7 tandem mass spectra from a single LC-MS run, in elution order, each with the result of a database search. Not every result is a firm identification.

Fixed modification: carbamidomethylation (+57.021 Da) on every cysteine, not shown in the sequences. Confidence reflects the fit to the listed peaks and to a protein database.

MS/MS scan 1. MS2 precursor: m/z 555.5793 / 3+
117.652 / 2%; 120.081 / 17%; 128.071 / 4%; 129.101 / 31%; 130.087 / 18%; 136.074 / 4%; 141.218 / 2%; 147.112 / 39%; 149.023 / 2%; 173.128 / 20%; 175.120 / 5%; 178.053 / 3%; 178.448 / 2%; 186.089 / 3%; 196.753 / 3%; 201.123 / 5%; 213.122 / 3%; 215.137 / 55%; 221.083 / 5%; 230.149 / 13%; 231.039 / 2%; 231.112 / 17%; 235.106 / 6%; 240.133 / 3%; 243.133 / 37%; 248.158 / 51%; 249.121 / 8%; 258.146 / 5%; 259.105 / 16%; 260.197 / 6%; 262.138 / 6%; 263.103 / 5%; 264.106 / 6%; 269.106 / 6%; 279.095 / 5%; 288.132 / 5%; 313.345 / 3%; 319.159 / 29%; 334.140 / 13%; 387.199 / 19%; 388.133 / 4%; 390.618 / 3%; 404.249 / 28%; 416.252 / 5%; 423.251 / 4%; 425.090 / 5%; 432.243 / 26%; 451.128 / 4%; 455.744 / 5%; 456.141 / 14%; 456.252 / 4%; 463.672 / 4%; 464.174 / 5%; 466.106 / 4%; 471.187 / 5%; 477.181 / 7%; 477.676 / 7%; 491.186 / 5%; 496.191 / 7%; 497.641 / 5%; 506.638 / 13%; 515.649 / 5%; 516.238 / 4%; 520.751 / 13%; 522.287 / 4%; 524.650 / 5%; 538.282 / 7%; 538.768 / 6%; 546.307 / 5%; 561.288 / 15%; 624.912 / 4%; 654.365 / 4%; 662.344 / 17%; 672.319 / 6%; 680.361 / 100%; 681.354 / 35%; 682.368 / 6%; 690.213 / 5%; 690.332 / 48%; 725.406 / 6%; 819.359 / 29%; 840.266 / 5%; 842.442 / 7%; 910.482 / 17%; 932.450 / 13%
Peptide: none found

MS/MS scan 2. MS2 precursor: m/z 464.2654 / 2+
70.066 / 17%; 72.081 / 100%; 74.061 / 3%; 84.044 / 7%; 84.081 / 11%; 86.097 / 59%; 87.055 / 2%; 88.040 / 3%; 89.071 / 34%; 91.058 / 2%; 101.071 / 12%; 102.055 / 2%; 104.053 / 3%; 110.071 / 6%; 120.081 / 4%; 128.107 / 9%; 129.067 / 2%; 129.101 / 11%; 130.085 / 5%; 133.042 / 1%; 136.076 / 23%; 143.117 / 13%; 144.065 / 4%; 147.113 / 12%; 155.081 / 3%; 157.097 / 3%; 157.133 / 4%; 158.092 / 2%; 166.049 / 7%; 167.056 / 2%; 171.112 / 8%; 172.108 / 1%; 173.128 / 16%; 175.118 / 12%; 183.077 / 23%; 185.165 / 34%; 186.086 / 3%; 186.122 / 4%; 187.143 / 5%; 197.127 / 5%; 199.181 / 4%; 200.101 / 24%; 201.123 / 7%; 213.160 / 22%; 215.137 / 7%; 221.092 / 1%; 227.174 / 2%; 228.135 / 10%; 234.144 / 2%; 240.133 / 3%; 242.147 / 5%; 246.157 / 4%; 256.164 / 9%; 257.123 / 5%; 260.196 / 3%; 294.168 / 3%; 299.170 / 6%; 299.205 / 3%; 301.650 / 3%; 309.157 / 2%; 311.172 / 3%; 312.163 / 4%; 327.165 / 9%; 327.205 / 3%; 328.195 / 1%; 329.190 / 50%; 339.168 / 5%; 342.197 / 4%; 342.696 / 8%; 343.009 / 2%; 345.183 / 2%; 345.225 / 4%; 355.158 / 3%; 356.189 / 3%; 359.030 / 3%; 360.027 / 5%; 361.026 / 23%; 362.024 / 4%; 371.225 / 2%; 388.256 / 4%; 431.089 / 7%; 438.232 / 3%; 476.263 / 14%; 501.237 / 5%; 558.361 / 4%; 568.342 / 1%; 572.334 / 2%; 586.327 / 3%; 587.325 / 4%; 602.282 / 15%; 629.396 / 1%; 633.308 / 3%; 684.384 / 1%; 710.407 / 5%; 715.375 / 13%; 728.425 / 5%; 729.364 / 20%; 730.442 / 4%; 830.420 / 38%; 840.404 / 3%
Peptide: VLITGDPGR
Conf.: 0.55
Competing matches: none of these 0.45
Explained peaks:
- immonium P, 70.066
- immonium V, 72.081
- immonium T, 74.061
- immonium L/I, 86.097
- immonium D, 88.040
- y_1-NH3, 158.092
- y_1, 175.118
- a_2, 185.165
- b_2, 213.160
- y_6++, 301.650
- y_3-NH3, 312.163
- y_3, 329.190
- y_5, 501.237
- y_6, 602.282
- y_7, 715.375

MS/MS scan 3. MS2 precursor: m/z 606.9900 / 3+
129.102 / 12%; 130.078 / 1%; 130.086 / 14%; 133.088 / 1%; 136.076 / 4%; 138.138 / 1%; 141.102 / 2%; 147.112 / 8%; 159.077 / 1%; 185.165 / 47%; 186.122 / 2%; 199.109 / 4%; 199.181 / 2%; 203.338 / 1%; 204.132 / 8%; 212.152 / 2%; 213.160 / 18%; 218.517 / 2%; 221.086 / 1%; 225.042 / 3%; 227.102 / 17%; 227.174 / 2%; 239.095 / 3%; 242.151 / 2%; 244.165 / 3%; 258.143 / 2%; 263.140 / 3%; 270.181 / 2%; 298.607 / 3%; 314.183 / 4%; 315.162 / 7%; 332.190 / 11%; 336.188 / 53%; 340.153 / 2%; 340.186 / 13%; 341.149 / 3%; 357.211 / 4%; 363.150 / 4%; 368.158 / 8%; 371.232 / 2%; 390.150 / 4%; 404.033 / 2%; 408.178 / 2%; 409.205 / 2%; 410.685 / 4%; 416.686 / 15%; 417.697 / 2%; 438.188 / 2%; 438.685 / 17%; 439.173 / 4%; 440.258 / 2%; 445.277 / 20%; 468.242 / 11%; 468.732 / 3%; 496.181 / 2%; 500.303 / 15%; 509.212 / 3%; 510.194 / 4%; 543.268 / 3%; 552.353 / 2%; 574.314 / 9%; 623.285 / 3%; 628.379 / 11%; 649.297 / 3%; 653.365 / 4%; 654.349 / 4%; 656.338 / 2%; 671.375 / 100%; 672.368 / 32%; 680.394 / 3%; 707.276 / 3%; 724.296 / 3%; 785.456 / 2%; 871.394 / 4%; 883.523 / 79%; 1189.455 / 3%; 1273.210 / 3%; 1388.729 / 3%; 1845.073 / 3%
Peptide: no confident match

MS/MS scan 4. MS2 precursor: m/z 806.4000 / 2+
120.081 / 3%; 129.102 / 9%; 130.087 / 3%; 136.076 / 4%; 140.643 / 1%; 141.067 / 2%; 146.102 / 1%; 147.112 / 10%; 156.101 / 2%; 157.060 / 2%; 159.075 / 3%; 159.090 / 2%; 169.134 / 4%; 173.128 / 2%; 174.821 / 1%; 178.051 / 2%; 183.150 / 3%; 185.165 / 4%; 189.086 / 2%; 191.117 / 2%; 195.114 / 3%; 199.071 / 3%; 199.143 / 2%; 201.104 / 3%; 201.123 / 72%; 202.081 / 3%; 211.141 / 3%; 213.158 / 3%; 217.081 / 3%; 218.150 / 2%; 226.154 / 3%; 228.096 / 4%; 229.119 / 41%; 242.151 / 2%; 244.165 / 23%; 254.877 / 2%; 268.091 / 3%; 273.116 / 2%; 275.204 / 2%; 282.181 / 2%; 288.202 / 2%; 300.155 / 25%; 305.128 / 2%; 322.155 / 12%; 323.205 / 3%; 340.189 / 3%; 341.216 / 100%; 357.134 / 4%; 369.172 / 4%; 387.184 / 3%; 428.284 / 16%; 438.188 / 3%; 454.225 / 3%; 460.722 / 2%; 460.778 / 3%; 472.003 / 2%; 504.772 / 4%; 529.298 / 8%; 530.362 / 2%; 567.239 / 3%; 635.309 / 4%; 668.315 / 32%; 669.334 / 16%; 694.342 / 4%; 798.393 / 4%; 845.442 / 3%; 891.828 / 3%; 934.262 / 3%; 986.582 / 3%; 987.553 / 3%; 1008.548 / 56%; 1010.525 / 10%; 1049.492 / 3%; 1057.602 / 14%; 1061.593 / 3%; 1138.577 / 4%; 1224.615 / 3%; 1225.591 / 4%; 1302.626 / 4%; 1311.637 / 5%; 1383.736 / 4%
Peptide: unassigned

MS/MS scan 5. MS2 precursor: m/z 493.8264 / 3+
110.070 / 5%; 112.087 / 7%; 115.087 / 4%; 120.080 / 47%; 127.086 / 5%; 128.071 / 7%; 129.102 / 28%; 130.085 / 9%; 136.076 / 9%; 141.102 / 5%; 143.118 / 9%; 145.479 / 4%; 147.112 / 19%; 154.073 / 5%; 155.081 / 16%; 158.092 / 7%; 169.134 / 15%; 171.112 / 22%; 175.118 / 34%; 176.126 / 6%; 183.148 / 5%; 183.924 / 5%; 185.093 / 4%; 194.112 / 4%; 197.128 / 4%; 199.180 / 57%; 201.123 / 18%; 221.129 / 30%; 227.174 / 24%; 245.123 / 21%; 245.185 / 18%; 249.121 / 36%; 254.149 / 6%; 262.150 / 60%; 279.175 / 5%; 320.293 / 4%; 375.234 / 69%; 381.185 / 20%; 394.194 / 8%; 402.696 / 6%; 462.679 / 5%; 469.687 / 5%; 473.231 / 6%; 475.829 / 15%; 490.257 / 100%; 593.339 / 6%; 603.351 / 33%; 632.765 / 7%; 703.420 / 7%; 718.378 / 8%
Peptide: no confident match

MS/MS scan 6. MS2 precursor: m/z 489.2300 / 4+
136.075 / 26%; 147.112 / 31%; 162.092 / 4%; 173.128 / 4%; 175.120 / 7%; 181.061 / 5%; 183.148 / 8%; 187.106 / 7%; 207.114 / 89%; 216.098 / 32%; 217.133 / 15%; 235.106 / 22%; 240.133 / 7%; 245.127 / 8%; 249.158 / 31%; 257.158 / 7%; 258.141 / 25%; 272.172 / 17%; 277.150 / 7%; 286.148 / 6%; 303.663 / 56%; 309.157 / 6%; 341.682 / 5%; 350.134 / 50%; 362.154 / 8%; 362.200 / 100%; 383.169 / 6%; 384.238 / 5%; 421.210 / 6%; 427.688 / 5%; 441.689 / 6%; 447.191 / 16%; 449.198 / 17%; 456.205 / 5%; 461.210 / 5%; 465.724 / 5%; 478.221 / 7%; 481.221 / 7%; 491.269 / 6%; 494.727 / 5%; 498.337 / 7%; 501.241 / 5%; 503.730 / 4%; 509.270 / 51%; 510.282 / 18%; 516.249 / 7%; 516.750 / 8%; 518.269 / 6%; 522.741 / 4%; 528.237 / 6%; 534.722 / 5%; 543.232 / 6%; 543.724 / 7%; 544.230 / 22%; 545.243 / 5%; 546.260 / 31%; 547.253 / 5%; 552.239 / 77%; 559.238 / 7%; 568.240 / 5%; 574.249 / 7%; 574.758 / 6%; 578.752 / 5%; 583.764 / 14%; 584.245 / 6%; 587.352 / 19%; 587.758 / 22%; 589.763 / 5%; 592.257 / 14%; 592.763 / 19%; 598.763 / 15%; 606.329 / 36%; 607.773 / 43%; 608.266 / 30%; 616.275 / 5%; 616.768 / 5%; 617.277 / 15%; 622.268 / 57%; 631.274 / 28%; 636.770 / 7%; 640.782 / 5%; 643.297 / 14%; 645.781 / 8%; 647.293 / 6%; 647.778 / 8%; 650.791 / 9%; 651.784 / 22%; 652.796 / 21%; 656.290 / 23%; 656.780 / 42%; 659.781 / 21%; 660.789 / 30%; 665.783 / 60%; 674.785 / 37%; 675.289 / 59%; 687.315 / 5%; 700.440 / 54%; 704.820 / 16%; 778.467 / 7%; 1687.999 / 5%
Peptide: no reliable match

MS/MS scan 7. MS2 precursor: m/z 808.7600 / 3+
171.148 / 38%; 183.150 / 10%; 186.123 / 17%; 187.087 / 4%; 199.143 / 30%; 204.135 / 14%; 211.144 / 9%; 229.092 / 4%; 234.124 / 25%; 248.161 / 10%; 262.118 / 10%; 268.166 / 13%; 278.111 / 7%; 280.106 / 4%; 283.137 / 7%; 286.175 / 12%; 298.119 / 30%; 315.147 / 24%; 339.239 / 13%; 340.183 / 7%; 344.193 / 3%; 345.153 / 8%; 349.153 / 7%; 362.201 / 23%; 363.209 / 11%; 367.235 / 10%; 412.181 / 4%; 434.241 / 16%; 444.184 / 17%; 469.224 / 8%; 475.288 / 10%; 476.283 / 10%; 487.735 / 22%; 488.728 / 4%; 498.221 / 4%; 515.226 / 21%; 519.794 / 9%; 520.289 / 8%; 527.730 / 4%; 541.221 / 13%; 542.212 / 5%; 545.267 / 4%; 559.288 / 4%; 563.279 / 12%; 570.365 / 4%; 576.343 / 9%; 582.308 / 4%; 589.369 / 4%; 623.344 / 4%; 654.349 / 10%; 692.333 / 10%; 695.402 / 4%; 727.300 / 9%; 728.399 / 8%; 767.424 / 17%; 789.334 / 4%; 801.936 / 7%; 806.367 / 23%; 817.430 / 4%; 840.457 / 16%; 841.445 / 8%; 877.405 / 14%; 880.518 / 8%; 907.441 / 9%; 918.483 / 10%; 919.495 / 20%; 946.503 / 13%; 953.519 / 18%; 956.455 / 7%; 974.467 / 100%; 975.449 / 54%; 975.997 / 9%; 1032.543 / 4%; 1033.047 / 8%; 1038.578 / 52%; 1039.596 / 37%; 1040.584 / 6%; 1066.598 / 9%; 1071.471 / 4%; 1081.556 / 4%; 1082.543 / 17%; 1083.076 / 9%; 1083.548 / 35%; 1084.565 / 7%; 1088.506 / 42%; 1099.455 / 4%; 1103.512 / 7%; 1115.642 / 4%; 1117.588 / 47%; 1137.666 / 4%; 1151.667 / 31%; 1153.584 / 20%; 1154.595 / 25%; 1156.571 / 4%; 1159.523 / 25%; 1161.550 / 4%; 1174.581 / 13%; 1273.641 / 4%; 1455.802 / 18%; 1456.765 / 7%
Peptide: none found

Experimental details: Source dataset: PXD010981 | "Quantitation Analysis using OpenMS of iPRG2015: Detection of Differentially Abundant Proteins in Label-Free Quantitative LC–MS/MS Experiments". Material from Saccharomyces cerevisiae was analysed. Yeast tryptic digest (200 ng) spiked with six protein digests; reduced, iodoacetamide-alkylated, trypsin digested; 110 min C18 nanoLC gradient on Easy-nLC 1000; Q Exactive DDA top-10 HCD, profile mode. The proteins underwent trypsin digestion. Acquisition details: instrument Q Exactive, fragmentation HCD.